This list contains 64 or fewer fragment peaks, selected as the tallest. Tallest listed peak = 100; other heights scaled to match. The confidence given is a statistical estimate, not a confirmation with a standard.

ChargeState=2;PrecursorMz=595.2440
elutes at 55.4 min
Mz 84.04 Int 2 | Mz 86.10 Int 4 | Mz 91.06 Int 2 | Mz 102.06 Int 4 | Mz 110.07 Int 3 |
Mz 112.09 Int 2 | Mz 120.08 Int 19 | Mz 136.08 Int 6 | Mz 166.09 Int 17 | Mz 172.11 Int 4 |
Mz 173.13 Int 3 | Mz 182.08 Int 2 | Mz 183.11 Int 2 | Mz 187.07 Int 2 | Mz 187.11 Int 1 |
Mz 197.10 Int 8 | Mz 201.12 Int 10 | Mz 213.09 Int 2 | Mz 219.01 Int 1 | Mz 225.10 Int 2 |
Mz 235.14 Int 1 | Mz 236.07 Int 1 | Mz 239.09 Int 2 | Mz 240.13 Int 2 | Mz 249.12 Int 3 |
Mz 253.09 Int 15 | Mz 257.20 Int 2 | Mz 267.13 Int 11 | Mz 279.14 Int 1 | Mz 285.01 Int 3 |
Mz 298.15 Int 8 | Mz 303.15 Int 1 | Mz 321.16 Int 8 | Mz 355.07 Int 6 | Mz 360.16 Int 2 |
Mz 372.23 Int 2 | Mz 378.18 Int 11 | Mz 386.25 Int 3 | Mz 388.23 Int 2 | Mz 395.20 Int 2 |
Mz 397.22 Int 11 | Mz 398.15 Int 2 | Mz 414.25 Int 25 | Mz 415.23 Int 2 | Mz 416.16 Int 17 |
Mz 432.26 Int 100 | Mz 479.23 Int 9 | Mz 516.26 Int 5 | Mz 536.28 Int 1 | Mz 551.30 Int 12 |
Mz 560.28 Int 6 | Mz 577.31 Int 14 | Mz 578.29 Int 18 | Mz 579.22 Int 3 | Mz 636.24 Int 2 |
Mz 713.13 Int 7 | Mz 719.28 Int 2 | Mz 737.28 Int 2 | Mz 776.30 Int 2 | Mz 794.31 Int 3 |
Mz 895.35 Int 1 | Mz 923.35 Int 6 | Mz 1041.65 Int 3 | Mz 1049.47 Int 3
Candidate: DHYYGTGETF (0.99)
Calculated mass: 1188.4724 Da; Error: +0.9 ppm; Cleavages seen: 7 of 9; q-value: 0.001; Source protein: Nuclear receptor coactivator 7 (NCOA7, Q8NI08); Residues: 855-864; Observed mass: 1188.473 Da
Explained peaks:
m/z 166.09: y1
m/z 267.13: y2
m/z 253.09: b2
m/z 416.16: b3
m/z 579.22: b4
m/z 636.24: b5
m/z 794.31: b7
m/z 923.35: b8
m/z 249.12: y2-H2O
m/z 398.15: b3-H2O
m/z 719.28: b6-H2O
m/z 776.30: b7-H2O
m/z 225.10: a2
m/z 895.35: a8
m/z 84.04: imm E-H2O
m/z 102.06: imm E
m/z 110.07: imm H
m/z 120.08: imm F
m/z 136.08: imm Y

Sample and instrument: Sample: Homo sapiens. Conditions of this sample: extract: MHC class I immunoprecipitated peptides. Peptides analyzed as is, no protease digest. Note that the instrument was orbitrap.